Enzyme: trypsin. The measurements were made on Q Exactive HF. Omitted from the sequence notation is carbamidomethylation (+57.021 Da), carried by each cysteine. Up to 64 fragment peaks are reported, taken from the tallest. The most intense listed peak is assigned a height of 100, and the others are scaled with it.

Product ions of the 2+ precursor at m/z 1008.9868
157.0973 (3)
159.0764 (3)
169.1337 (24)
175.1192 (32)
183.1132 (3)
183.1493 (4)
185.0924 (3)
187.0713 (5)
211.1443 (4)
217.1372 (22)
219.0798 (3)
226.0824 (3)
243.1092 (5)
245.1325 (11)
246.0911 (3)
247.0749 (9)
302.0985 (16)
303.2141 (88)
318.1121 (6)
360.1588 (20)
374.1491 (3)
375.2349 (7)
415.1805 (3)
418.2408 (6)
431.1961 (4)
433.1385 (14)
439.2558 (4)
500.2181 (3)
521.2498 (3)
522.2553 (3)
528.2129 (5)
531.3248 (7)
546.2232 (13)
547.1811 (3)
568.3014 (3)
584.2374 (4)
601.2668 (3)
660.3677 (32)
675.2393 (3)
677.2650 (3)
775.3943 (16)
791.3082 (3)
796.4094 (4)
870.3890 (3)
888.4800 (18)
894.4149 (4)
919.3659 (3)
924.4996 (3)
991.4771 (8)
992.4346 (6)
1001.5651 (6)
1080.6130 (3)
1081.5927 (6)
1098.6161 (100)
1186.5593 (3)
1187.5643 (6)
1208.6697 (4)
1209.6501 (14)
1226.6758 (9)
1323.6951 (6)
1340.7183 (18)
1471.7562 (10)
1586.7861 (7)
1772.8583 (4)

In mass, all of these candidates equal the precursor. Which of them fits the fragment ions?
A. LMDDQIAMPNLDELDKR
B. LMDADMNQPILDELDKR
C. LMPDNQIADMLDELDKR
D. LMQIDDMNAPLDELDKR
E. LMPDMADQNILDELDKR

LMDADMNQPILDELDKR, option B. How many b and y ions does each candidate match? 10 for A, 21 for B, 9 for C, 9 for D and 10 for E.

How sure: 99%
Assigned peaks:
DA-CO internal: 159.0764
y1: 175.1192
PI-CO internal: 183.1493
DA internal: 187.0713
PI internal: 211.1443
a2: 217.1372
MD-CO internal: 219.0798
NQ internal: 243.1092
b2: 245.1325
MN internal: 246.0911
MD internal: 247.0749
DAD internal: 302.0985
y2: 303.2141
MDA internal: 318.1121
b3: 360.1588
MNQ internal: 374.1491
y3: 418.2408
b4: 431.1961
MDAD internal: 433.1385
PILD internal: 439.2558
b5-H2O: 528.2129
y4: 531.3248
b5: 546.2232
PILDE internal: 568.3014
y5: 660.3677
b6: 677.2650
y6: 775.3943
b7: 791.3082
y7: 888.4800
b8: 919.3659
y8: 1001.5651
y9-H2O: 1080.6130
y9-NH3: 1081.5927
y9: 1098.6161
y10-H2O: 1208.6697
y10-NH3: 1209.6501
y10: 1226.6758
y11-NH3: 1323.6951
y11: 1340.7183
y12: 1471.7562
y13: 1586.7861
y15: 1772.8583